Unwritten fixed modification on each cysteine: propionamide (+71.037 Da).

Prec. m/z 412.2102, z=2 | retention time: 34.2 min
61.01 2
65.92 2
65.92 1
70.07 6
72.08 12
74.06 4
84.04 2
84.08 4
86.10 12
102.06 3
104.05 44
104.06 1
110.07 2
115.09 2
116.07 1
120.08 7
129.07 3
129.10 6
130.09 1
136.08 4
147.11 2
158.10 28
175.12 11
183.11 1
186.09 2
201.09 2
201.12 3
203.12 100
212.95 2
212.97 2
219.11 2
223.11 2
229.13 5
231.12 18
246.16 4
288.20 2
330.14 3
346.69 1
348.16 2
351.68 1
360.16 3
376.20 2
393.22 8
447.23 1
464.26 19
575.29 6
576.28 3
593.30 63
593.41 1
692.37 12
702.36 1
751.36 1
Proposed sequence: MVEAFAR (confidence 99%)
PTMs: none | Molecular formula: C36H58N10O10S | Precursor error: +0.0 ppm | Matched intensity: 77% | Source protein: Xaa-Pro aminopeptidase 2 (XPNPEP2, E1B735) | Position in protein: 501-507 | Neutral mass: 822.406 Da
Peak annotations: imm V = 72.08 | imm E-H2O = 84.04 | imm E = 102.06 | imm M = 104.05 | imm F = 120.08 | y1 = 175.12 | int EA = 201.09 | a2 = 203.12 | int AF = 219.11 | y2-NH3 = 229.13 | b2 = 231.12 | y2 = 246.16 | int EAF-H2O = 330.14 | y6++ = 346.69 | int EAF = 348.16 | b3 = 360.16 | y3-NH3 = 376.20 | y3 = 393.22 | y4-NH3 = 447.23 | y4 = 464.26 | y5-H2O = 575.29 | y5-NH3 = 576.28 | y5 = 593.30 | y6 = 692.37

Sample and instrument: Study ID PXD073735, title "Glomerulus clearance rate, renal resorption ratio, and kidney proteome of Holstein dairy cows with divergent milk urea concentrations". organism=Bos taurus. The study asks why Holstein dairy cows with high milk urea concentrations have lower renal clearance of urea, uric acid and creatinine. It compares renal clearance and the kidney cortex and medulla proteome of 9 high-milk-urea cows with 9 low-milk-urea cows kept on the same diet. The sample: strain: German Holstein; material: kidney cortex and medulla; medium: total mixed ration, 15% crude protein. The peptides result from digestion with trypsin. Instrument: Q Exactive HF.